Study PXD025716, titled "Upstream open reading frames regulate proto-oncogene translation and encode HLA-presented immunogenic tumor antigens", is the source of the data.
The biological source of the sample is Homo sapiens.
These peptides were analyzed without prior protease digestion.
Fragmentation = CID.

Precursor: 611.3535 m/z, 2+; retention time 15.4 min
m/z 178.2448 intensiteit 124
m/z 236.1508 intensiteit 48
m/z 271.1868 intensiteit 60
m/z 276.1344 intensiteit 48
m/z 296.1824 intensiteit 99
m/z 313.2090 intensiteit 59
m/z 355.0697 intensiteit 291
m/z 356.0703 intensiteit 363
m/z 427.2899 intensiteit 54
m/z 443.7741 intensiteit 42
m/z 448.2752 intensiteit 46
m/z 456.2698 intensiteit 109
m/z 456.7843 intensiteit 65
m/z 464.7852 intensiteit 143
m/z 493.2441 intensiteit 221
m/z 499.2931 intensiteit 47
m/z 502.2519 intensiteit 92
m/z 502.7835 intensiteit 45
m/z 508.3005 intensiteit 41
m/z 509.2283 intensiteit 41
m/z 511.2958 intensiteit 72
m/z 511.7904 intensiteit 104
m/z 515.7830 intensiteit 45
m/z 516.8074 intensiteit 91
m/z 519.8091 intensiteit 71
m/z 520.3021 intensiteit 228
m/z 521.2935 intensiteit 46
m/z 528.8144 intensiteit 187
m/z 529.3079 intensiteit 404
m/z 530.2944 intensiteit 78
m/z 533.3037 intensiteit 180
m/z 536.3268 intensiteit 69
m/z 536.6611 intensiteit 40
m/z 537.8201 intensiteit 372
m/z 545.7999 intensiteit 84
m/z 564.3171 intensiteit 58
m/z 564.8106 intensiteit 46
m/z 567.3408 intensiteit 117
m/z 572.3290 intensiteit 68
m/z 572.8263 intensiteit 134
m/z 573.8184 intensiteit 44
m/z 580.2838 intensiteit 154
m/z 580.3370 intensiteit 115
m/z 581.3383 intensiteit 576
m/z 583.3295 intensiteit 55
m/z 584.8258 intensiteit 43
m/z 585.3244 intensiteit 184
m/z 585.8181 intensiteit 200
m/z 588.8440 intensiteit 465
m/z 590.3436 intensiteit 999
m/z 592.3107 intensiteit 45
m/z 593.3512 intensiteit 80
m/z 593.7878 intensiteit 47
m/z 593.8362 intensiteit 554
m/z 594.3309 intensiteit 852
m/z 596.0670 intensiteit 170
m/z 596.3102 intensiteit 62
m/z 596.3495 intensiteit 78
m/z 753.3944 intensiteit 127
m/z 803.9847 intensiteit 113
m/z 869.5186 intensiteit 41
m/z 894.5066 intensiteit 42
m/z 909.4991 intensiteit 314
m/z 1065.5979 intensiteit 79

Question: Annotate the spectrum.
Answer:
753.3944 → y6
909.4991 → y7 +R
1065.5979 → y8 +R
533.3037 → y8 2+
313.2090 → b2 +RR
464.7852 → b7 2+
528.8144 → b8 2+ +Q
276.1344 → y2-H2O
296.1824 → b2-NH3
583.3295 → b4-NH3
456.2698 → b7-NH3 2+
519.8091 → b8-H2O 2+
520.3021 → b8-NH3 2+

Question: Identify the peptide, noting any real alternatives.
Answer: RRRMISKQF, 99%